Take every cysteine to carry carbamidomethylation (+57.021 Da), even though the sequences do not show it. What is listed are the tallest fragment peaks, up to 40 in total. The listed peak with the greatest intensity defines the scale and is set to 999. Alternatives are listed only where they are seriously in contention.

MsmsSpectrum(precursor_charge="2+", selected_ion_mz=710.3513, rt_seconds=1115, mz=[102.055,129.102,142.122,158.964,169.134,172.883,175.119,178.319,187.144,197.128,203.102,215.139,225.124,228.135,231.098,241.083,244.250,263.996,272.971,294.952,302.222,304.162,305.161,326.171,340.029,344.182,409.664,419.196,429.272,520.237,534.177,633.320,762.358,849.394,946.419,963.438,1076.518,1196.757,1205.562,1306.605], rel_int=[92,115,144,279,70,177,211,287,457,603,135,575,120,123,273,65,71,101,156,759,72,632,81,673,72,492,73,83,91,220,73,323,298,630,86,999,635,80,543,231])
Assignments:
m/z 963.44: y8
m/z 326.17: b3-H2O
m/z 1076.52: y9
m/z 304.16: y2
m/z 849.39: y7
m/z 197.13: b2-H2O
m/z 215.14: b2
m/z 1205.56: y10
m/z 344.18: b3
m/z 187.14: a2
m/z 633.32: y5
m/z 762.36: y6
m/z 231.10: internal TE
m/z 1306.61: y11
m/z 520.24: y4
m/z 175.12: y1
m/z 203.10: internal TE-CO
m/z 228.14: internal LN
m/z 102.06: immonium E
m/z 946.42: y8-NH3
Assignment: ITELNSELTDER
Confidence: very strong
Mods: none
Formula: C58H98N16O25
Mass error: -0.6 ppm
Intensity explained: 74%
Measured neutral mass: 1418.688 Da

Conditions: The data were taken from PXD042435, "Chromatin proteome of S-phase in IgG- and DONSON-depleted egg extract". Taxonomy: Xenopus laevis. Experimental condition: material: egg extract replicating chromatin; fraction: band 03. The proteins were cleaved with trypsin. What were the spectra measured on? Orbitrap Fusion Lumos.